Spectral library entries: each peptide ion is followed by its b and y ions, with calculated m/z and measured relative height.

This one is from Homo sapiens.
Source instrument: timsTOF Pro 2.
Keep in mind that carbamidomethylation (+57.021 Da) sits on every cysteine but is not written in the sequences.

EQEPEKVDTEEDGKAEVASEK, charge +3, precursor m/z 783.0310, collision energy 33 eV
258.108; 34 "b2" | 387.151; 37 "b3" | 434.225; 66 "y4" |
581.783; 86 "y11^2" | 662.336; 54 "y6" | 733.373; 55 "y7" |
754.342; 100 "y14^2" | 807.860; 76 "b14^2" | 840.410; 32 "b7" |
867.923; 34 "y16^2" | 980.971; 87 "y18^2" | 1033.516; 40 "y10" |
1036.469; 33 "b19^2" | 1045.492; 88 "y19^2" | 1392.649; 44 "y13"

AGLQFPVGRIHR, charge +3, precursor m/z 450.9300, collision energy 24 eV
242.150; 30 "b3" | 312.178; 46 "y2" | 417.756; 38 "y7^2" |
425.262; 14 "y3" | 491.291; 100 "y8^2" | 517.277; 10 "b5" |
555.320; 74 "y9^2" | 611.862; 27 "y10^2" | 640.373; 49 "y11^2" |
834.506; 15 "y7"

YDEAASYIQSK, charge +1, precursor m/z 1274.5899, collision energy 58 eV
279.098; 90 "b2" | 362.203; 71 "y3" | 408.140; 100 "b3" |
475.287; 50 "y4" | 479.177; 53 "b4" | 550.214; 36 "b5" |
637.246; 31 "b6" | 638.351; 64 "y5" | 725.383; 79 "y6" |
796.420; 53 "y7" | 800.310; 69 "b7" | 867.457; 53 "y8" |
913.394; 87 "b8" | 996.500; 31 "y9" | 1041.452; 95 "b9" |
1128.484; 26 "b10"

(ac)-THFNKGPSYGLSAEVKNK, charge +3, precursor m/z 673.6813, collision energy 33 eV
261.156; 26 "y2" | 281.124; 44 "b2" | 364.180; 72 "b6^2" |
388.219; 57 "y7^2" | 389.251; 38 "y3" | 412.706; 40 "b7^2" |
428.193; 37 "b3" | 456.222; 33 "b8^2" | 473.272; 60 "y9^2" |
488.319; 22 "y4" | 537.754; 36 "b9^2" | 542.236; 43 "b4" |
554.803; 76 "y10^2" | 566.265; 46 "b10^2" | 598.320; 45 "y11^2" |
617.362; 39 "y5" | 622.807; 53 "b11^2" | 646.846; 33 "y12^2" |
666.323; 100 "b12^2" | 670.331; 49 "b5" | 675.357; 80 "y13^2" |
688.399; 40 "y6" | 727.352; 14 "b6" | 766.362; 53 "b14^2" |
775.431; 87 "y7" | 796.426; 37 "y15^2" | 815.897; 32 "b15^2" |
869.960; 84 "y16^2" | 888.515; 14 "y8" | 911.437; 31 "b8" |
936.966; 24 "b17^2" | 945.536; 50 "y9" | 1074.500; 39 "b9" |
1108.600; 34 "y10" | 1131.522; 40 "b10" | 1195.632; 7 "y11" |
1244.606; 14 "b11" | 1292.684; 49 "y12" | 1402.675; 42 "b13"

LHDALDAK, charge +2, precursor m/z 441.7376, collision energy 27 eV
218.150; 11 "y2" | 251.150; 27 "b2" | 333.177; 100 "y3" |
366.177; 34 "b3" | 437.214; 34 "b4" | 446.261; 24 "y4" |
550.298; 31 "b5" | 632.325; 71 "y6" | 665.325; 31 "b6" |
736.362; 26 "b7" | 769.384; 20 "y7"

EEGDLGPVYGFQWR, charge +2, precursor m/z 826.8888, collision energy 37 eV
259.092; 41 "b2" | 431.141; 47 "b4" | 489.257; 16 "y3" |
544.225; 54 "b5" | 601.246; 58 "b6" | 693.347; 93 "y5" |
698.299; 49 "b7" | 797.368; 51 "b8" | 856.410; 100 "y6" |
960.431; 41 "b9" | 1017.452; 42 "b10" | 1052.531; 42 "y8" |
1109.553; 89 "y9" | 1164.521; 18 "b11" | 1222.637; 18 "y10" |
1337.664; 29 "y11" | 1394.685; 42 "y12"

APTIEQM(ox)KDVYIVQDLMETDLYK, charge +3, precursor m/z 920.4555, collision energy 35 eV
538.287; 43 "y4" | 565.282; 45 "b10^2" | 639.335; 36 "y5" |
646.813; 23 "b11^2" | 703.355; 100 "b12^2" | 734.374; 29 "y12^2" |
752.889; 29 "b13^2" | 768.377; 48 "y6" | 787.365; 27 "b7" |
816.919; 62 "b14^2" | 874.432; 26 "b15^2" | 899.418; 20 "y7" |
915.460; 32 "b8" | 922.953; 18 "y15^2" | 930.974; 47 "b16^2" |
996.494; 18 "b17^2" | 1012.502; 13 "y8" | 1030.487; 6 "b9" |
1127.529; 24 "y9" | 1129.556; 12 "b10" | 1225.595; 23 "b21^2" |
1255.588; 20 "y10" | 1292.619; 6 "b11" | 1307.127; 33 "b22^2" |
1354.656; 22 "y11" | 1405.703; 6 "b12"

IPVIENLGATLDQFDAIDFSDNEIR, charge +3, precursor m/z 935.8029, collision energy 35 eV
310.213; 36 "b3" | 417.246; 13 "y3" | 423.297; 34 "b4" |
531.289; 34 "y4" | 552.339; 36 "b5" | 554.767; 45 "y9^2" |
590.286; 30 "y10^2" | 646.315; 34 "y5" | 666.382; 32 "b6" |
721.333; 21 "y12^2" | 733.348; 44 "y6" | 779.466; 45 "b7" |
785.363; 24 "y13^2" | 836.488; 36 "b8" | 842.876; 46 "y14^2" |
880.416; 67 "y7" | 907.525; 42 "b9" | 995.443; 100 "y8" |
1008.572; 31 "b10" | 1013.971; 26 "y18^2" | 1108.527; 6 "y9" |
1121.656; 26 "b11" | 1179.564; 31 "y10" | 1236.683; 18 "b12" |
1294.591; 39 "y11" | 1441.659; 6 "y12" | 1511.810; 26 "b14"

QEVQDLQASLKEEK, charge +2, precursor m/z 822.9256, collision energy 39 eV
357.177; 70 "b3" | 405.198; 63 "y3" | 485.235; 24 "b4" |
533.293; 52 "y4" | 646.377; 57 "y5" | 733.409; 68 "y6" |
912.442; 100 "b8" | 932.505; 44 "y8" | 1045.589; 14 "y9" |
1160.616; 12 "y10" | 1288.674; 44 "y11" | 1369.696; 27 "b12"

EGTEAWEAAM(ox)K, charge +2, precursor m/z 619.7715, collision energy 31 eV
288.119; 42 "b3" | 294.148; 40 "y2" | 365.185; 37 "y3" |
417.162; 34 "b4" | 436.222; 44 "y4" | 488.199; 20 "b5" |
565.265; 34 "y5" | 674.278; 21 "b6" | 751.344; 100 "y6" |
803.321; 10 "b7" | 822.381; 65 "y7" | 874.358; 12 "b8" |
945.395; 17 "b9" | 951.424; 33 "y8" | 1052.472; 15 "y9" |
1092.430; 21 "b10" | 1109.493; 19 "y10"

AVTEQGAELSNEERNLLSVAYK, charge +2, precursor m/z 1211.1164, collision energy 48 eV
381.213; 90 "y3" | 567.314; 72 "y5" | 586.283; 93 "b6" |
657.320; 65 "b7" | 786.363; 100 "b8" | 899.447; 20 "b9" |
1229.564; 73 "b12" | 1358.607; 40 "b13" | 1522.786; 20 "y13"

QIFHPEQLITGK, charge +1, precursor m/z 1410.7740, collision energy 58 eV
389.218; 85 "b3" | 418.266; 28 "y4" | 526.277; 70 "b4" |
659.409; 81 "y6" | 752.373; 71 "b6" | 880.431; 56 "b7" |
885.504; 100 "y8" | 993.515; 47 "b8" | 1022.563; 42 "y9" |
1106.599; 45 "b9" | 1169.631; 11 "y10" | 1207.647; 54 "b10" |
1264.668; 11 "b11" | 1282.715; 23 "y11"

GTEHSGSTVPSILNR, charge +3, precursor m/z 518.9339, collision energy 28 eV
289.162; 9 "y2" | 350.211; 52 "y6^2" | 379.159; 17 "b8^2" |
402.246; 18 "y3" | 425.178; 14 "b4" | 477.220; 7 "b10^2" |
512.210; 8 "b5" | 515.330; 30 "y4" | 520.736; 15 "b11^2" |
569.231; 10 "b6" | 602.362; 30 "y5" | 656.263; 5 "b7" |
699.415; 100 "y6" | 757.311; 46 "b8" | 798.483; 11 "y7" |
856.380; 27 "b9" | 1040.464; 8 "b11"

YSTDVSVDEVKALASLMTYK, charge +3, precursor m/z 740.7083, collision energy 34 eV
251.103; 88 "b2" | 310.176; 72 "y2" | 467.177; 63 "b4" |
542.264; 94 "y4" | 566.246; 61 "b5" | 612.293; 41 "b11^2" |
612.855; 58 "y11^2" | 647.812; 86 "b12^2" | 655.348; 46 "y5" |
734.889; 59 "y13^2" | 742.380; 79 "y6" | 784.424; 79 "y14^2" |
813.417; 28 "y7" | 827.940; 100 "y15^2" | 877.474; 27 "y16^2" |
926.502; 74 "y8" | 934.987; 65 "y17^2" | 985.511; 80 "y18^2" |
997.539; 33 "y9" | 1029.027; 63 "y19^2" | 1125.634; 32 "y10" |
1353.745; 14 "y12"